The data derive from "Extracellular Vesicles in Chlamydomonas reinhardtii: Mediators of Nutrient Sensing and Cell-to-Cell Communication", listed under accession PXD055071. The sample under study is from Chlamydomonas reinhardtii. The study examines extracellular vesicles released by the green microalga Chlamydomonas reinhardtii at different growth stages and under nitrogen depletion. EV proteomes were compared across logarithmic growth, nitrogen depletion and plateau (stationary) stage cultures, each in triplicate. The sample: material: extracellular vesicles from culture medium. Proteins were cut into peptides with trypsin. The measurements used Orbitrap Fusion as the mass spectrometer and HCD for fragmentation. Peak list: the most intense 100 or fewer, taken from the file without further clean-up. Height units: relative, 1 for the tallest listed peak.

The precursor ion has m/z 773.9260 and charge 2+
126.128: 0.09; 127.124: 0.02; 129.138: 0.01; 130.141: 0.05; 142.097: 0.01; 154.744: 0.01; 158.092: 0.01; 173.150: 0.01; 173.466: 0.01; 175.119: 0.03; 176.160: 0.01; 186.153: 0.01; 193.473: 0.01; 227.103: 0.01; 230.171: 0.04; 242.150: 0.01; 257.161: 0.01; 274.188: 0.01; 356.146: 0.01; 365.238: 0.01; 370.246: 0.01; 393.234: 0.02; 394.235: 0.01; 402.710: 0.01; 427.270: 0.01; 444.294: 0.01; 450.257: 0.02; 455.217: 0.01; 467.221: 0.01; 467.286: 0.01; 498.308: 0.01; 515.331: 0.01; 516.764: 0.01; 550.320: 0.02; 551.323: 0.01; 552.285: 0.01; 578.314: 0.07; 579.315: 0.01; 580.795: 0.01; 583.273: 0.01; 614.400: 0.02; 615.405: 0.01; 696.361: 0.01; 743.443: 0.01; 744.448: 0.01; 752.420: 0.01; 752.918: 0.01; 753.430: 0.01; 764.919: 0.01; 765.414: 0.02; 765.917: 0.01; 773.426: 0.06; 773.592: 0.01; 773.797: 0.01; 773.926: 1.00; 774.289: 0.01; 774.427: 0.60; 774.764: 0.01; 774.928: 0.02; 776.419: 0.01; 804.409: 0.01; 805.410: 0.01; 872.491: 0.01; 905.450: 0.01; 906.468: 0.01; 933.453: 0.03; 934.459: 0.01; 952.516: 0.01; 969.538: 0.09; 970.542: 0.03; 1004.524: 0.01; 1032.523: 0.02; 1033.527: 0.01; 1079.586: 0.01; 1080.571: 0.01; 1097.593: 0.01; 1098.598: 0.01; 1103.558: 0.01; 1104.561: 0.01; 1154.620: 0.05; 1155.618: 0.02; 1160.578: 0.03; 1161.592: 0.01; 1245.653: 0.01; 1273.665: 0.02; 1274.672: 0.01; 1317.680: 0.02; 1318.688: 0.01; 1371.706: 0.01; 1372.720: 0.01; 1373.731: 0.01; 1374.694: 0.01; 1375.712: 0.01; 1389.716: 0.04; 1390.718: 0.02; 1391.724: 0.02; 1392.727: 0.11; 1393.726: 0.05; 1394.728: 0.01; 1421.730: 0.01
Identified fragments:
175.119,y1 +R
274.188,y2 +V
444.294,y4 +GL
515.331,y5 +A
614.400,y6 +V
743.443,y7 +E
872.491,y8 +E
969.538,y9 +P
1097.593,y10 +Q
1154.620,y11 +G
393.234,b1 +(tmt)-Y
450.257,b2 +G
578.314,b3 +Q
804.409,b5 +PE
933.453,b6 +E
1032.523,b7 +V
1103.558,b8 +A
1160.578,b9 +G
1273.665,b10 +L
158.092,y1-NH3
257.161,y2-NH3
370.246,y3-NH3
427.270,y4-NH3
498.308,y5-NH3
952.516,y9-NH3
1079.586,y10-H2O
1080.571,y10-NH3
365.238,a1
550.320,a3
776.419,a5
1004.524,a7
764.919,precursor-H2O²⁺
765.414,precursor-NH3²⁺
773.926,precursor²⁺
227.103,internal PE
242.150,internal AGL
356.146,internal PEE
455.217,internal PEEV
583.273,internal PEEVAG
230.171,cleaved tag
126.128,tag reporter
127.124,tag reporter
129.138,tag reporter
130.141,tag reporter
394.235,b1 M+1
551.323,a3 M+1
579.315,b3 M+1
615.405,y6 M+1
744.448,y7 M+1
765.917,precursor-NH3²⁺ M+1
774.427,precursor²⁺ M+1
774.928,precursor²⁺ M+2
805.410,b5 M+1
934.459,b6 M+1
970.542,y9 M+1
1033.527,b7 M+1
1098.598,y10 M+1
1104.561,b8 M+1
1155.618,y11 M+1
1274.672,b10 M+1
Proposed peptides:
1) (tmt)-YGQPEEVAGLVR	99%
Elemental formula: C66[13C]4H112N17[15N]O21 | Monoisotopic mass: 1545.8354 Da | Precursor mass error: +1.3 ppm | Bond coverage: 11 of 11 | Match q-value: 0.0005 | Neutral mass: 1545.837 Da | Order not fixed by the main ion series: none